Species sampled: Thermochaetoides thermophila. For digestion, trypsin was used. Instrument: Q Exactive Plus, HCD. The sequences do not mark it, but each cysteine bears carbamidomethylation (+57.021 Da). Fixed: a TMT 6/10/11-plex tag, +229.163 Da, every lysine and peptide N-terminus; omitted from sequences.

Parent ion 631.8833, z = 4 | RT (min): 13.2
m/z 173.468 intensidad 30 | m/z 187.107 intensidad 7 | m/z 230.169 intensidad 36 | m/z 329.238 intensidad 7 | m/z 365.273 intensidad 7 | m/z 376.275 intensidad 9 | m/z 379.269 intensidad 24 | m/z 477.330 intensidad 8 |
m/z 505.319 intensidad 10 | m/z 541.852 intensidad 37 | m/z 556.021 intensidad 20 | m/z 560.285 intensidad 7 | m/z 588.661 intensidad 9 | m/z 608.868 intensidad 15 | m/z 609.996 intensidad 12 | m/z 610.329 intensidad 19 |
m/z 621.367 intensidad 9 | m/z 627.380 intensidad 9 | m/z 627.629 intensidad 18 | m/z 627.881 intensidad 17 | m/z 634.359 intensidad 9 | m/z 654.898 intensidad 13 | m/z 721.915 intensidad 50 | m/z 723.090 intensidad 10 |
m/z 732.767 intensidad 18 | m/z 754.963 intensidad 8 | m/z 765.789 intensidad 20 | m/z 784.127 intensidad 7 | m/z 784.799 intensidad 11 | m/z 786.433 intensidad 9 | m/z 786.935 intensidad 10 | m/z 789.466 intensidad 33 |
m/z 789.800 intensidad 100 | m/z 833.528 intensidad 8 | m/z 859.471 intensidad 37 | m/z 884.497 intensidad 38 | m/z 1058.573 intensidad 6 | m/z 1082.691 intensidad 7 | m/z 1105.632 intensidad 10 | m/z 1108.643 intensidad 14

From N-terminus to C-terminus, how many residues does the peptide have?
A total of 14 residues.

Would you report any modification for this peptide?
No, none.

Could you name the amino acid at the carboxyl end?
Lysine, i.e. K.

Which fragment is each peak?
721.915 y8(2+), 884.497 y11(2+), 541.852 b6(2+), 859.471 y5, 230.169 intact tag, 379.269 b3(2+), 556.021 b9(3+), 627.629 precursor-NH3(4+), 732.767 y13(3+), 627.881 precursor-NH3(4+) iso1, 608.868 y6(2+), 654.898 b8(2+), 786.935 y9(2+) iso1, 505.319 y2, 786.433 y9(2+), 634.359 y3, 376.275 y1, 627.380 precursor-H2O(4+), 477.330 b5(2+), 833.528 b9(2+), 329.238 b1, 1082.691 b6

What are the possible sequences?
VAKPVEPEKPQEEK
Match probability: 0.99

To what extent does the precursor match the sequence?
Theoretical m/z = 631.8844, thus error = -1.7 ppm.